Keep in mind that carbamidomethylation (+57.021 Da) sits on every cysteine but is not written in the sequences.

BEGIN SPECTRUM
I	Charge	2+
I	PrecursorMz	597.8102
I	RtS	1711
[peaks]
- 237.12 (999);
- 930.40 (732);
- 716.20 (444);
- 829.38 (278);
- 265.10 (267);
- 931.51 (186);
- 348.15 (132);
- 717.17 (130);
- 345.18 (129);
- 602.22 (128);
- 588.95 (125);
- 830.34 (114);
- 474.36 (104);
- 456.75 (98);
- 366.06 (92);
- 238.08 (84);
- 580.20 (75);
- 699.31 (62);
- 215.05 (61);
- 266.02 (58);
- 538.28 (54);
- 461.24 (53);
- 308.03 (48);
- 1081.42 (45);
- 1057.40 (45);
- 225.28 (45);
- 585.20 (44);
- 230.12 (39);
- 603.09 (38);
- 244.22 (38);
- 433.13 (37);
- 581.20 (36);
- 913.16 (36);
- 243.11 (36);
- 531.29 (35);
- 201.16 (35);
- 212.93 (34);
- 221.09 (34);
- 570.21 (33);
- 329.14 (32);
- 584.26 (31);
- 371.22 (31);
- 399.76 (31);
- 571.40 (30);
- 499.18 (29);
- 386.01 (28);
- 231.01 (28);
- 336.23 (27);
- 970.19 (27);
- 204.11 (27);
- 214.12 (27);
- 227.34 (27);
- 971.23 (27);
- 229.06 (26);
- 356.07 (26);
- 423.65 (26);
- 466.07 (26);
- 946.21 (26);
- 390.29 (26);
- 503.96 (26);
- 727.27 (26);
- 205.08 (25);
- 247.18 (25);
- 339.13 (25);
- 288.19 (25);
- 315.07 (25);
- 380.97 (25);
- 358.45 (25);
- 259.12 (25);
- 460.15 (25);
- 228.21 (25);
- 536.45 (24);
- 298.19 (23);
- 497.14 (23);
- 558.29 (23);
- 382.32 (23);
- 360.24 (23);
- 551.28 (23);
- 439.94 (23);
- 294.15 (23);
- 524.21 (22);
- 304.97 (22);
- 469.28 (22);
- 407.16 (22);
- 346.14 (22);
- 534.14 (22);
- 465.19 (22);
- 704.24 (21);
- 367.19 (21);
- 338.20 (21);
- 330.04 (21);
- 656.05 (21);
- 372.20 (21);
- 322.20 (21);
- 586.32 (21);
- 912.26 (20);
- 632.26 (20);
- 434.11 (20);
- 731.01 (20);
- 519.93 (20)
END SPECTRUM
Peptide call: TYTLNQEGIR - confident, 99%
Theoretical neutral mass: 1193.6041 Da | Precursor mass error: +1.5 ppm | Intensity explained: 65%
Fragment ions: 237.12 a2 | 265.10 b2 | 288.19 y2 | 345.18 y3 | 348.15 b3-H2O | 366.06 b3 | 367.19 b3 iso1 | 456.75 y8-H2O++ | 461.24 b4-H2O | 474.36 y4 | 584.26 y5-H2O | 585.20 y5-NH3 | 586.32 y5-NH3 iso1 | 588.95 p-H2O++ | 602.22 y5 | 603.09 y5 iso1 | 699.31 y6-NH3 | 704.24 b6-NH3 | 716.20 y6 | 717.17 y6 iso1 | 829.38 y7 | 830.34 y7 iso1 | 930.40 y8 | 931.51 y8 iso1

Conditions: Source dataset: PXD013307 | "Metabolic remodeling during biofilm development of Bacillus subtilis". Organism(s): Bacillus subtilis subsp. subtilis NCIB 3610 = ATCC 6051 = DSM 10. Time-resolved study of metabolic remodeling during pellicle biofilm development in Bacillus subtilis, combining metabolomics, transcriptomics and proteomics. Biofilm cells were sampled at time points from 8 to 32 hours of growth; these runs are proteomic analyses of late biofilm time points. Recorded for this sample: strain: NCIB 3610; material: pellicle biofilm cells; time: 32 h. The protein sample was treated with trypsin for digestion. These are HCD spectra. Low-resolution MS/MS; allow 0.5 m/z on fragment masses.